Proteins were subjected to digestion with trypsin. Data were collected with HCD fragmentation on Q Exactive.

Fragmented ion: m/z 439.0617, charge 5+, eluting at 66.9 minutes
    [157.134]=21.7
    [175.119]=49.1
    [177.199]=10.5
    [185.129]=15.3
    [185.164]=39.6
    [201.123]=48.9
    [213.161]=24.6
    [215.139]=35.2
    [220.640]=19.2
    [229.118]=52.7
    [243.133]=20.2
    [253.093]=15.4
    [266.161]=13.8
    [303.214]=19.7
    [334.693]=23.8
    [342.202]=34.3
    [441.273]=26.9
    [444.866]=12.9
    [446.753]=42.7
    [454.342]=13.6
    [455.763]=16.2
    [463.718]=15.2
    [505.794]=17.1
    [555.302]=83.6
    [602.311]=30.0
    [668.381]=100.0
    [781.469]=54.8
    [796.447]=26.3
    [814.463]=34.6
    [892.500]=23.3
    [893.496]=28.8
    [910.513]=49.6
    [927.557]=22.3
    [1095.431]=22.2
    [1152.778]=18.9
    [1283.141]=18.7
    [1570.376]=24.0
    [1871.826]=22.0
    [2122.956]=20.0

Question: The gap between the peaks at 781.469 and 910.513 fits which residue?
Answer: With a residue mass of 129.043, glutamate (E) matches the gap of 129.044.

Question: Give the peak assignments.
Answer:
175.119 → y1
303.214 → y2
220.640 → y3²⁺
555.302 → y4
668.381 → y5
334.693 → y5²⁺
781.469 → y6
910.513 → y7
455.763 → y7²⁺
213.161 → b2
454.342 → b4
814.463 → b8
927.557 → b9
892.500 → y7-H2O
893.496 → y7-NH3
446.753 → y7-H2O²⁺
796.447 → b8-H2O
185.164 → a2
157.134 → internal LA-CO
185.129 → internal LA
201.123 → internal SL
215.139 → internal LE-CO
229.118 → internal VE
243.133 → internal LE
253.093 → internal DH
266.161 → internal HK
342.202 → internal IVE

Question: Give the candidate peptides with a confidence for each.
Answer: VLKLESGSLAAIVEIIDHKR (confidence 0.99)

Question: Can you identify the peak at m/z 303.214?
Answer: m/z 303.214 is labelled y2, which refers to the last 2 residues (KR), charge 1+.

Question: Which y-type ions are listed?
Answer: y1, y2, y3, y4, y5, y6 and y7.